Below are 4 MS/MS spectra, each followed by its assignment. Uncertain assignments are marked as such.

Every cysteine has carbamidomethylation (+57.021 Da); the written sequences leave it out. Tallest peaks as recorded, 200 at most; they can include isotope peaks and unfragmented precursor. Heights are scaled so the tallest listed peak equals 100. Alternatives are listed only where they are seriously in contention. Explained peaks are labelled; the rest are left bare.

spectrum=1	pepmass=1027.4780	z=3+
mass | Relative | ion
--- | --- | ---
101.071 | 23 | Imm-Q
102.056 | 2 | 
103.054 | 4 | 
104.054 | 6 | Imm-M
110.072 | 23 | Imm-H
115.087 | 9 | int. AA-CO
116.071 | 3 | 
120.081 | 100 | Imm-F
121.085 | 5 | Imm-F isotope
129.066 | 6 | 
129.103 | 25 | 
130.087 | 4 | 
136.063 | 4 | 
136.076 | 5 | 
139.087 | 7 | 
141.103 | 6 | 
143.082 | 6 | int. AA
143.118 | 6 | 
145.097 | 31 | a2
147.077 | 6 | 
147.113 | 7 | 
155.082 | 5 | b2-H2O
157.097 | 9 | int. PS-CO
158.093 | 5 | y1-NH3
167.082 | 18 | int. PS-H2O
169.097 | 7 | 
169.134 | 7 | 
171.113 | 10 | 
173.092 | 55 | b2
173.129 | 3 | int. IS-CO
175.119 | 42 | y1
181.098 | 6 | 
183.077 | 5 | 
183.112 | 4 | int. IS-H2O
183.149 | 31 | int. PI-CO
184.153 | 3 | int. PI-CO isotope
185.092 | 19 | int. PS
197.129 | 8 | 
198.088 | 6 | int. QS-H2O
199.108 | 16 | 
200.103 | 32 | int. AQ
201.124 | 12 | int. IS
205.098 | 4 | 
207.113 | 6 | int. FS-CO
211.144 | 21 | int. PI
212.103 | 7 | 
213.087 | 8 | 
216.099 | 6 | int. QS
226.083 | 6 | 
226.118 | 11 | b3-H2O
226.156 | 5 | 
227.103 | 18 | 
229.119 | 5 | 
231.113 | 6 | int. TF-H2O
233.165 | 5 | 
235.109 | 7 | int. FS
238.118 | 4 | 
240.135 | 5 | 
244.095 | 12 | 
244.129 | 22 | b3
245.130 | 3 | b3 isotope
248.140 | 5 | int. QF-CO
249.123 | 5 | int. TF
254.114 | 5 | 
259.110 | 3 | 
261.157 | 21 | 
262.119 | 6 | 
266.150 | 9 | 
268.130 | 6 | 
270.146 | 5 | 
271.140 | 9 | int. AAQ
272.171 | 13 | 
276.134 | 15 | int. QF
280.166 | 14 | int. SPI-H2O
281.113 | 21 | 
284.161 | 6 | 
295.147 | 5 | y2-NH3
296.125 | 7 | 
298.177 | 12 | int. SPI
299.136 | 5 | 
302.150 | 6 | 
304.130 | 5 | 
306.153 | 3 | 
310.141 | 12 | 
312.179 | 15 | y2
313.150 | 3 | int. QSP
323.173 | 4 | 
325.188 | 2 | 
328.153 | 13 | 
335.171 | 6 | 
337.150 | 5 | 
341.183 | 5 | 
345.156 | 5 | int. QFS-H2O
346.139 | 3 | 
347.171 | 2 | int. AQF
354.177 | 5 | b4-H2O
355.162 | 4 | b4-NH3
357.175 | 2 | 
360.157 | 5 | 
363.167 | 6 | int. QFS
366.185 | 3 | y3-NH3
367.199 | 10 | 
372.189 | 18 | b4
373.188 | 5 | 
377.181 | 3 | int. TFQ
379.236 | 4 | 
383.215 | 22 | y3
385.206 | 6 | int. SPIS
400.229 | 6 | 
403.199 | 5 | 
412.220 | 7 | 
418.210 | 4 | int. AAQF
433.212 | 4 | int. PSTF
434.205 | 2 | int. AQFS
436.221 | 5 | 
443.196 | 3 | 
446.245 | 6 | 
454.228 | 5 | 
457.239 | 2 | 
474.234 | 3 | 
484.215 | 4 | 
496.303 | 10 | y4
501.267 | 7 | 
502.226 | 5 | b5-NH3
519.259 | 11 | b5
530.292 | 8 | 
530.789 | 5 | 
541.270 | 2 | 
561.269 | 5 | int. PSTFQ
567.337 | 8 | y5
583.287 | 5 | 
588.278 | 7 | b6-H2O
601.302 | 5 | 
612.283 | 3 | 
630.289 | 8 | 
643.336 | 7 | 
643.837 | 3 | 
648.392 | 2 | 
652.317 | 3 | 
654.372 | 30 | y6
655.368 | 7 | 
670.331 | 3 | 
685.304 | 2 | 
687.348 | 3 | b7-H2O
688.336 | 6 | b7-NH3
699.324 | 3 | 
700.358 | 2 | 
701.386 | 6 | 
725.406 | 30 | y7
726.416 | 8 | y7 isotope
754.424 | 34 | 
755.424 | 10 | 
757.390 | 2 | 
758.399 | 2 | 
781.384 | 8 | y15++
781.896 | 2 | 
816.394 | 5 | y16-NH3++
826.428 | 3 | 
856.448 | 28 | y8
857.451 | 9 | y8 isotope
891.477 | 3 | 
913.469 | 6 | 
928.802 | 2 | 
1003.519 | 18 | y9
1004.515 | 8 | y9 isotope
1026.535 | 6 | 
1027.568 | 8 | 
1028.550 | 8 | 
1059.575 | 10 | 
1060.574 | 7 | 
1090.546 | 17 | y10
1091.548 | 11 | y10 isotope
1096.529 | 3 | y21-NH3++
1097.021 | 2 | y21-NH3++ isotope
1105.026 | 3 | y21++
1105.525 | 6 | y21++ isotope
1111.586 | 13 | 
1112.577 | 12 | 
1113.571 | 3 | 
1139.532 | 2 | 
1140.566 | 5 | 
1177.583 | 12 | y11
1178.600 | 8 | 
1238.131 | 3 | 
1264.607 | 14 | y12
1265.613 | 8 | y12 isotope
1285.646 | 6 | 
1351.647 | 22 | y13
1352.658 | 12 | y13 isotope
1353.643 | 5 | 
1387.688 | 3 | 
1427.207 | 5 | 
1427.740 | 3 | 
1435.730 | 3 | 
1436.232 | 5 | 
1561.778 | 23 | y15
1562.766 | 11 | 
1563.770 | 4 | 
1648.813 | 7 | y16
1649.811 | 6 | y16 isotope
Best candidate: TAAQFSVS[+79.9663]PSTFQSPISSSSFMASALAHR
P(correct): 65%
Other possibilities: TAAQFSVSPS[+79.9663]TFQSPISSSSFMASALAHR [10%]; TAAQFSVSPSTFQS[+79.9663]PISSSSFMASALAHR [10%]; TAAQFSVSPST[+79.9663]FQSPISSSSFMASALAHR [5%]

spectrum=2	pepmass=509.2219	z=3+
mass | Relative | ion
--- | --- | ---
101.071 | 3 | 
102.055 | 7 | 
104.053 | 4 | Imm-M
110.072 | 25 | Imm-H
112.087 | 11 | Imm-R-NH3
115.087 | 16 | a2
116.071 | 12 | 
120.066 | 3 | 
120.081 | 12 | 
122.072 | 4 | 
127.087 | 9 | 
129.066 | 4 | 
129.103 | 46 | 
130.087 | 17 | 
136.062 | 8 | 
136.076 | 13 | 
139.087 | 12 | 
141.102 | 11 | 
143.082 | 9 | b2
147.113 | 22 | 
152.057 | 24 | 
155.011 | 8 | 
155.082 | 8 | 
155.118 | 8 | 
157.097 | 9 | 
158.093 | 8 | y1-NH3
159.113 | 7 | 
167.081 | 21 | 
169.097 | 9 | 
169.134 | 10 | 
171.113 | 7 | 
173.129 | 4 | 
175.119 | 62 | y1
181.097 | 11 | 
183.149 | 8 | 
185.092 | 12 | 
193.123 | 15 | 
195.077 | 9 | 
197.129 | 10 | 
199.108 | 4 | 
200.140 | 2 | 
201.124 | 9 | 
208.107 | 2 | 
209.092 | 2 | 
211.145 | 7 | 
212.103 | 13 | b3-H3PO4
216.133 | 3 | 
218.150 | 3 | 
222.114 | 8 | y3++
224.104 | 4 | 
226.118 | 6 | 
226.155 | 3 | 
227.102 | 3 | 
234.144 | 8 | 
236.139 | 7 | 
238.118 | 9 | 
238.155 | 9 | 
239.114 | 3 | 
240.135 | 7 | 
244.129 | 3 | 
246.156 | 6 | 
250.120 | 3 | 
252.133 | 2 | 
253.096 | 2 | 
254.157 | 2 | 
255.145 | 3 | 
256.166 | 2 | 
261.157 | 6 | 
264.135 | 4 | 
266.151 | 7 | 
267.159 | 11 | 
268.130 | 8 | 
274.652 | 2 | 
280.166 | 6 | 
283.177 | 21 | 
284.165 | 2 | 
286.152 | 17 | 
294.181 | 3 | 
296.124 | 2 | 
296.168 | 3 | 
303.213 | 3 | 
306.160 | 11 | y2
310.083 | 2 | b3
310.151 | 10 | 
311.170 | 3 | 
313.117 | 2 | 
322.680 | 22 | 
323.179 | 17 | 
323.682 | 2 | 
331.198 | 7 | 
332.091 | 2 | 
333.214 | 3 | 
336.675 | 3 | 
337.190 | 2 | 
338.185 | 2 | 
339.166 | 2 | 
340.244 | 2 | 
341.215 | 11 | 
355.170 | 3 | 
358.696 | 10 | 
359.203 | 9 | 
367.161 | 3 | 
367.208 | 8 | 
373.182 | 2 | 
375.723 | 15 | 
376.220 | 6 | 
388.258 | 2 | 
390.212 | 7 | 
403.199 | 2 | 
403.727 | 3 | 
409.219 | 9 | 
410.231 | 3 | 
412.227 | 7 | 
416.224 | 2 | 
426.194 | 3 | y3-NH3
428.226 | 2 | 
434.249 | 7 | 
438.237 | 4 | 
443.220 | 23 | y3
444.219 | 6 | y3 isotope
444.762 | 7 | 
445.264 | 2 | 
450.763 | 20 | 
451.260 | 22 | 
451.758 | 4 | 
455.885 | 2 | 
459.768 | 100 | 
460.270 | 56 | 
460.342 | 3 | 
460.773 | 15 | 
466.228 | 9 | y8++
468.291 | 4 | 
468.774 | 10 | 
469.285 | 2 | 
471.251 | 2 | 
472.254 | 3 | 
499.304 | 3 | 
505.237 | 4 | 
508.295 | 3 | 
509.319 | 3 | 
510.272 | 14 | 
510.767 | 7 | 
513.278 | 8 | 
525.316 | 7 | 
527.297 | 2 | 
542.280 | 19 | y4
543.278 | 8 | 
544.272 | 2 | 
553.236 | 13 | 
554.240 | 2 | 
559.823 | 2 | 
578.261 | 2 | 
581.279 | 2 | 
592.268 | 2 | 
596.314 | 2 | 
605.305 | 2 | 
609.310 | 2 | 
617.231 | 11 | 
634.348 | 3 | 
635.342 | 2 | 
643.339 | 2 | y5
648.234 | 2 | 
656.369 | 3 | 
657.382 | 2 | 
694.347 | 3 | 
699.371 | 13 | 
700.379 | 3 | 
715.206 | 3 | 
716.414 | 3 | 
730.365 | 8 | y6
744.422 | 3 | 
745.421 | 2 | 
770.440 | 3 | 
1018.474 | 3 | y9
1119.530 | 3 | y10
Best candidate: AAS[+79.9663]PTSSNSTVHMR
P(correct): 95%

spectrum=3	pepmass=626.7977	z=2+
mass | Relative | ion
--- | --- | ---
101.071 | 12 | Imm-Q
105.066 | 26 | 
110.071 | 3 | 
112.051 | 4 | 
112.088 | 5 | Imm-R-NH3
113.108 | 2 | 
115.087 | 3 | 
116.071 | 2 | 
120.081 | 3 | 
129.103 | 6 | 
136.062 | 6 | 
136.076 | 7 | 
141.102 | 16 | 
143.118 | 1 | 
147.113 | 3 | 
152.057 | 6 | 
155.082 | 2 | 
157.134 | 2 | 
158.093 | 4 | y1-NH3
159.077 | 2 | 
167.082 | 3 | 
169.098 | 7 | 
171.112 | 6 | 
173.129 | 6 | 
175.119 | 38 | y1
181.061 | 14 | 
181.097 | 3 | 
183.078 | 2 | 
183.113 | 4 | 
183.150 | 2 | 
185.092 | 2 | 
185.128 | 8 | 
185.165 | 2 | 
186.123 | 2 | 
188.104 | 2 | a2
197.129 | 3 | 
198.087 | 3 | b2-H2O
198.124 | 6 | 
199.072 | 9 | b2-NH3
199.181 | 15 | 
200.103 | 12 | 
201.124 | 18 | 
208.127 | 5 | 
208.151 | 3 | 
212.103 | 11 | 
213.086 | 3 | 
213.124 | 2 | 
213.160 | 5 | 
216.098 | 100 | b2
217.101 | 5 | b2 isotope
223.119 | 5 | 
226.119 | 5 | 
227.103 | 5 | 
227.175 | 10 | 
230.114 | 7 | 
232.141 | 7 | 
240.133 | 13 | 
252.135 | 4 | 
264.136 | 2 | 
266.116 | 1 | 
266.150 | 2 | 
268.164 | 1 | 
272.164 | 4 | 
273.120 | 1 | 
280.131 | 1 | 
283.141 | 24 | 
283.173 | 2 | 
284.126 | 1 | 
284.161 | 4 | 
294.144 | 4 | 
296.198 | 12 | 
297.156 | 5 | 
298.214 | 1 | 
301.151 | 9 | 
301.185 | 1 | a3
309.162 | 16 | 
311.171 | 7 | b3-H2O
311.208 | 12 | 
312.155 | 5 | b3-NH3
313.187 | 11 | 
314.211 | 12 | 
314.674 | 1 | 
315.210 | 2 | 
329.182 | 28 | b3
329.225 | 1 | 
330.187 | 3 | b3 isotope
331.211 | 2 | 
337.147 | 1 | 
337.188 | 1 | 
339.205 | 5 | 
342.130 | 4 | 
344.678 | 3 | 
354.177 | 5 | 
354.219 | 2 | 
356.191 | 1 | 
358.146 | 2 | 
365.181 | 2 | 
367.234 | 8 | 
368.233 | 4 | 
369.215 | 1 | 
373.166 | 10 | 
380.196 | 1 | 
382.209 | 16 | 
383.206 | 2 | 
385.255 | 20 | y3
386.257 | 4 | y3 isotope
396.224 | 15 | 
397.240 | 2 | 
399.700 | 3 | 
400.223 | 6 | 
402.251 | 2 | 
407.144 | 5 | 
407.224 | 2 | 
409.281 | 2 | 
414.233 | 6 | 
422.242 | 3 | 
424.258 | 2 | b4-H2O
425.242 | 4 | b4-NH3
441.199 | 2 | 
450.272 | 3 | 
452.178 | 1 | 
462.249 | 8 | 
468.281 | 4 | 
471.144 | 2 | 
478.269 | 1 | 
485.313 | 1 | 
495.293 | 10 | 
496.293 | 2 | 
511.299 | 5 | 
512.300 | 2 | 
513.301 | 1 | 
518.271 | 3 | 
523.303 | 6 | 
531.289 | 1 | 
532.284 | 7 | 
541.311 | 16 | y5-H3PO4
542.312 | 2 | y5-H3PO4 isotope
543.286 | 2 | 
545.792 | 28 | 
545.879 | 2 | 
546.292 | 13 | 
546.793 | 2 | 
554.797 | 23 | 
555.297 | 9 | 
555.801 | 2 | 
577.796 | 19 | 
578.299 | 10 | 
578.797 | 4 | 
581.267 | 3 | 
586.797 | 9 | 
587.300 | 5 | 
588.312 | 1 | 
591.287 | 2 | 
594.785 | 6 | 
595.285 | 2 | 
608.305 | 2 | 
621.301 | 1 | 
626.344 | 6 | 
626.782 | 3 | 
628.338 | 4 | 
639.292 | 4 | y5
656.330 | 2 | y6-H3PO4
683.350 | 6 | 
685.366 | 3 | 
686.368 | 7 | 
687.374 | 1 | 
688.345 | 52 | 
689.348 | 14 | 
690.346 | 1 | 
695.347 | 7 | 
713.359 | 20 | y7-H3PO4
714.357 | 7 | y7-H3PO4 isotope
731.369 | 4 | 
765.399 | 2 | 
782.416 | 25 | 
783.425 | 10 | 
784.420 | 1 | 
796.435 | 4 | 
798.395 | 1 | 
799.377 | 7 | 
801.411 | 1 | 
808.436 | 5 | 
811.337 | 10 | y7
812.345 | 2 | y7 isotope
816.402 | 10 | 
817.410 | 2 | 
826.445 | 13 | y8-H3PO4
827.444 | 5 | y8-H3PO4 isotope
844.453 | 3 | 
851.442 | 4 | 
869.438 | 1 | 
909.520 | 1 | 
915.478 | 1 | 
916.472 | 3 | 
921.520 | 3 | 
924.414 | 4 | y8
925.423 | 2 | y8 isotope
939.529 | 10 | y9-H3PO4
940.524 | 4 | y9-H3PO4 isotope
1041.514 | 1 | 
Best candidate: SQLIGDSS[+79.9663]PIR
P(correct): 70%
Other possibilities: SQLIGDS[+79.9663]SPIR [25%]

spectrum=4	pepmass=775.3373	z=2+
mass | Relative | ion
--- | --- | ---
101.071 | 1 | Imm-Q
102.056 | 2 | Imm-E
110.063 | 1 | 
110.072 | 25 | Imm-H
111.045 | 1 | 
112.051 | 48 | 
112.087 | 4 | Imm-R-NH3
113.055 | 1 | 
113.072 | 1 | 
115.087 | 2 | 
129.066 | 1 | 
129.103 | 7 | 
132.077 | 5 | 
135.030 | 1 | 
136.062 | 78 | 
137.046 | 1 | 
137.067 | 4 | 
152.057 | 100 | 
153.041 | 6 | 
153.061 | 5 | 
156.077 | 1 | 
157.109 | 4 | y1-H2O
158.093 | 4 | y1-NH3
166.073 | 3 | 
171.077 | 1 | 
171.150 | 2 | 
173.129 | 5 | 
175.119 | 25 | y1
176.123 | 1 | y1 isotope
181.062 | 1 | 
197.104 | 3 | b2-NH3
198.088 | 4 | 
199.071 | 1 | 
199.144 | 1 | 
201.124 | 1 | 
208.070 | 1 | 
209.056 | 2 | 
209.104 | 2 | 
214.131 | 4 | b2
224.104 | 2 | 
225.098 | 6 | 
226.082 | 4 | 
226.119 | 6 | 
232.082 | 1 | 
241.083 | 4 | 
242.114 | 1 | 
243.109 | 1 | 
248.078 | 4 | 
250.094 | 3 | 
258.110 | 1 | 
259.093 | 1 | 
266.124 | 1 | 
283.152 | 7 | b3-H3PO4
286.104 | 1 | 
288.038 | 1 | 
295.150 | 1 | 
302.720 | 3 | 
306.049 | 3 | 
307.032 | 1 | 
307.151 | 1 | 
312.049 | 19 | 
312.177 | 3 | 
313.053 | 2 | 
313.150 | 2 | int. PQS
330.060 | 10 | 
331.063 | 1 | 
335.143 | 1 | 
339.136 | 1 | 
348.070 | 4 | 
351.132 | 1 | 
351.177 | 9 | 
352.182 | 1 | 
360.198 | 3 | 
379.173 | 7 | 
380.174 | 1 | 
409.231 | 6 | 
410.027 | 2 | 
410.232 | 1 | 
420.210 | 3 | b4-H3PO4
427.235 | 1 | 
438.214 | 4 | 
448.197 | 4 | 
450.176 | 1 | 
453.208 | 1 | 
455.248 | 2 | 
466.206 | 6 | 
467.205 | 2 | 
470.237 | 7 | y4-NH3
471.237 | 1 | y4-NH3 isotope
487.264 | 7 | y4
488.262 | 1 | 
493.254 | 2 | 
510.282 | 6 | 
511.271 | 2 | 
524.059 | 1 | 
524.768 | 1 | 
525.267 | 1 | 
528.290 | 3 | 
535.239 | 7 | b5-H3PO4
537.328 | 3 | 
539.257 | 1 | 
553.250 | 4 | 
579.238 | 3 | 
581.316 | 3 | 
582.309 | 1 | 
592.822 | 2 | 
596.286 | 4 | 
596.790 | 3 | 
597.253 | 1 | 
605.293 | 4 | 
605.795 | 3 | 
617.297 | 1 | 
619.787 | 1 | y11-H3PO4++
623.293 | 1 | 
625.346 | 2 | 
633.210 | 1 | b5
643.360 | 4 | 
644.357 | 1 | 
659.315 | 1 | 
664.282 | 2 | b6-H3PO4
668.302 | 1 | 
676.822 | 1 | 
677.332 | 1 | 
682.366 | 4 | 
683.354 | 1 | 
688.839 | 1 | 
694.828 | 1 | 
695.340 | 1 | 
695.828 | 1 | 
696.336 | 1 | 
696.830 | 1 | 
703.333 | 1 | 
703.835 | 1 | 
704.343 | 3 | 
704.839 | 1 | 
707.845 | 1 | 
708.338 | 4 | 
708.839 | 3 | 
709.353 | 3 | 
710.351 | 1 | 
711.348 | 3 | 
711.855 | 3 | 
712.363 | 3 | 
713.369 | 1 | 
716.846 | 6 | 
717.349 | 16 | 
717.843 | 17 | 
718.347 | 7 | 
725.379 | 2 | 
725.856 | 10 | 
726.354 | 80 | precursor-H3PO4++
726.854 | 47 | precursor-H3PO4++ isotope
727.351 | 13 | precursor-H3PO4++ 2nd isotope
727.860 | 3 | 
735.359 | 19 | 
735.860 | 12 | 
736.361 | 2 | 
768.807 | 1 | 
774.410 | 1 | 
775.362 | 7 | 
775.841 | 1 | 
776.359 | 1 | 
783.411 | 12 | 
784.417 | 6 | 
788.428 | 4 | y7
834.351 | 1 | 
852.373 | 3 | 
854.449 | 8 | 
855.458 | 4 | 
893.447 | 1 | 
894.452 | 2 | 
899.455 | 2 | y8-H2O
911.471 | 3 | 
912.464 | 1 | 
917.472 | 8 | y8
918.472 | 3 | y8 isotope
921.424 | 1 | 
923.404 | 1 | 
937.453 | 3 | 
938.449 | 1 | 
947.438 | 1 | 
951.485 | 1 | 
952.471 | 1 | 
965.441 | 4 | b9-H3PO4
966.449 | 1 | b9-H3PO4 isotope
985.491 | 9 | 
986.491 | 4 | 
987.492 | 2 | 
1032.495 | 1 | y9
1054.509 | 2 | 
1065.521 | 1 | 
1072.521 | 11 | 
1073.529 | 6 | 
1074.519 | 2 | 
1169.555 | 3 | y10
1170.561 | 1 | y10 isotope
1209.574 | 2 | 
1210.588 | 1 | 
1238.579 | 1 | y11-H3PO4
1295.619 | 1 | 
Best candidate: RGS[+79.9663]HDESTIPQSR
P(correct): 90%
Likely also present: S[+79.9663]TAHSMATTAPTHR, charge 2, m/z 774.83; its peaks: 312.177 is y2 | 510.282 is y4 | 581.316 is y5 | 682.366 is y6 | 783.411 is y7 | 854.449 is y8 | 985.491 is y9 | 1072.521 is y10

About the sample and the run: The biological material was derived from Neurospora crassa. The digesting enzyme was trypsin. The experiment used Q Exactive as its mass spectrometer.